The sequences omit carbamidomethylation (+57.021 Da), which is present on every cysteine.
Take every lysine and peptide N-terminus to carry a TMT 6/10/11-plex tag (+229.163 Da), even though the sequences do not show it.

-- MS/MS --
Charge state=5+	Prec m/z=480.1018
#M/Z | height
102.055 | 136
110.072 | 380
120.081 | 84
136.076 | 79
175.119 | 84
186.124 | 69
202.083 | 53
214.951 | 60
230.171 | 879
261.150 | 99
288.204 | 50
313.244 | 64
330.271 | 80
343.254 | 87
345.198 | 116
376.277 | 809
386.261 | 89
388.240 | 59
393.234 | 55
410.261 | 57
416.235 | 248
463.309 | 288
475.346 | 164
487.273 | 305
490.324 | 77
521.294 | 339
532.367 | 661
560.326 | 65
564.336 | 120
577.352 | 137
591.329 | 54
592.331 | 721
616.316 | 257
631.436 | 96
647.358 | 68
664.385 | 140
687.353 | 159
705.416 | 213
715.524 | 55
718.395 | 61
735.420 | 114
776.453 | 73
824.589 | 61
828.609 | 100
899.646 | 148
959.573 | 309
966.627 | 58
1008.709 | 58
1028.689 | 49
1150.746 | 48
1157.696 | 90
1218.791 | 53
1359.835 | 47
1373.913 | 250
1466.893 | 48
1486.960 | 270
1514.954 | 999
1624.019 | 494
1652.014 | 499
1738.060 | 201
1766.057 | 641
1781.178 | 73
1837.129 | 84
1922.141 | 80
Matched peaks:
m/z 376.28: y(1)+ +K
m/z 475.35: y(2)+ +V
m/z 532.37: y(3)+ +G
m/z 631.44: y(4)+ +V
m/z 1781.18: y(10)+
m/z 345.20: b(1)+ +D
m/z 416.24: b(2)+ +A
m/z 487.27: b(3)+ +A
m/z 616.32: b(4)+ +E
m/z 687.35: b(5)+ +A
m/z 1157.70: b(7)+ +IK
m/z 1514.95: b(8)+ +K
m/z 1652.01: b(9)+ +H
m/z 1766.06: b(10)+ +N
m/z 1922.14: b(12)+ +VG
m/z 388.24: a(2)+
m/z 1486.96: a(8)+
m/z 1624.02: a(9)+
m/z 1738.06: a(10)+
m/z 715.52: internal KK
m/z 828.61: internal IKK
m/z 899.65: internal AIKK
m/z 966.63: internal KKHN
m/z 102.06: E immonium
m/z 110.07: H immonium
m/z 230.17: tag ion
Interpretation: DAAEAIKKHNVGVK, probability 99%
Modified residues: only the fixed ones
Chemical formula: C96[13C]16H190N24[15N]4O28
Calculated mass: 2395.4723 Da
Precursor mass error: +0.2 ppm
Intensity explained: 64%
Cleavages seen: 12 of 13
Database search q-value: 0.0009
From protein: Isocitrate dehydrogenase [NADP] cytoplasmic (IDH1, O75874)
Species: Homo sapiens
Precursor neutral mass: 2395.473 Da
Residues whose order the peaks leave open: I6-K7

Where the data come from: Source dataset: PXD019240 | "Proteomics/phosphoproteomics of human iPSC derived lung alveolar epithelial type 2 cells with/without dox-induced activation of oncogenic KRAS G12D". Sampled organism(s): Homo sapiens. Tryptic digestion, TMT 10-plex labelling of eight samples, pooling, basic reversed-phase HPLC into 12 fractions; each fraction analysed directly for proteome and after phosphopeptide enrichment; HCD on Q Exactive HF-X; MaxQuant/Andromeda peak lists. Proteins were subjected to digestion with trypsin. The experiment used Q Exactive HF-X as its mass spectrometer. Where isotope peaks gave a fragment's charge, it was converted to its singly charged m/z.